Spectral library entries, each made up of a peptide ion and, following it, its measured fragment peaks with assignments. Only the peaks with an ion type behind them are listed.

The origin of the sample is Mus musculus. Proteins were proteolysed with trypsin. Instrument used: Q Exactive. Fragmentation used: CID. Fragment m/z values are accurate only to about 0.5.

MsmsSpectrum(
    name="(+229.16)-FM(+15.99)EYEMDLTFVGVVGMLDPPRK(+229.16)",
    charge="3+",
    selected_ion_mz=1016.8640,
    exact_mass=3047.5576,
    mass=[363.90,376.29,694.60,709.52,726.56,727.59,816.39,929.65,945.50,946.41,1142.73,1143.74,1191.58,1192.52,1241.76,1242.75,1340.95,1397.99,1399.07],
    I=[100,12,10,4,53,15,4,8,5,4,8,4,6,4,7,5,5,6,6],
    ion=["y4++","y1","b9-H2O++","y4-NH3","y4","y4 M+1","b4","y15++","b5","b5 M+1","y8","y8 M+1","b7","b7 M+1","y9","y9 M+1","y10","y11","y11 M+1"]
)
Probability correct: 0.98